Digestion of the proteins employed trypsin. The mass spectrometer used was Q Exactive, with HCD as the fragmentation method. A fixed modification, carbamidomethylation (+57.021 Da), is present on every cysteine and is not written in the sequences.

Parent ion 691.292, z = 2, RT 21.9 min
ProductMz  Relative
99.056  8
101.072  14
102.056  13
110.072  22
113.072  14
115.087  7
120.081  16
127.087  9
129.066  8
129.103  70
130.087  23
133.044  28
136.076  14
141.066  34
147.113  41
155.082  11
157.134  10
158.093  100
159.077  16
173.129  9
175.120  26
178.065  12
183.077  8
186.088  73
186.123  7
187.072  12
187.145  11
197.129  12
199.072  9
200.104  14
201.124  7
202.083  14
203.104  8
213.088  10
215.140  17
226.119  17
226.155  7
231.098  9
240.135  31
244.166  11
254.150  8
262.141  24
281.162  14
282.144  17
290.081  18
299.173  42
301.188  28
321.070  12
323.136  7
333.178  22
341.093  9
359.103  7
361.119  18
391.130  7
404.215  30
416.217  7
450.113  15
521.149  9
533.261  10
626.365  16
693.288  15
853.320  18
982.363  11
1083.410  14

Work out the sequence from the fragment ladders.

With m/z 691.292 and charge 2+, the precursor has a neutral mass of 1380.569 Da.

Starting from water plus a proton (19.018), the y series reads from the C-terminus:
y1 147.113: +128.095 = K
y2 262.141: +115.028 = D
y3 333.178: +71.037 = A
y4 404.215: +71.037 = A
y5 533.261: +129.046 = E
y6 693.288: +160.027 = C(+57.02)
y7 853.320: +160.032 = C(+57.02)
y8 982.363: +129.043 = E
y9 1083.410: +101.047 = T
What remains between the final y ion and the whole peptide (MH+)? 298.17 = a gap (residues unknown)

b series | from N-terminus | start H+ (1.007):
b2 186.088: +185.081 = possibly A + N, or G + Q
b3 299.173: +113.085 = L/I

Together the steps give (185.081 Da)LTECCEAADK, with each open stretch written as its mass. I and L are not distinguished.

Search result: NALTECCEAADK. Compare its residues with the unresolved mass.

NA accounts for the 185.081 gap (calc. 185.080).
Calculated mass 1380.565 Da; observed 1380.569 Da.

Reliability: 0.99
Matched peaks: y1 at 147.113 | y2 at 262.141 | y3 at 333.178 | y4 at 404.215 | y5 at 533.261 | y6 at 693.288 | y7 at 853.320 | y8 at 982.363 | y9 at 1083.410 | b2 at 186.088 | b3 at 299.173 | y1-H2O at 129.103 | y1-NH3 at 130.087 | b3-H2O at 281.162 | b3-NH3 at 282.144 | a2 at 158.093 | CEA internal at 361.119 | TEC internal at 391.130 | ECC internal at 450.113 | CCEA internal at 521.149 | immonium E at 102.056 | immonium C(cam) at 133.044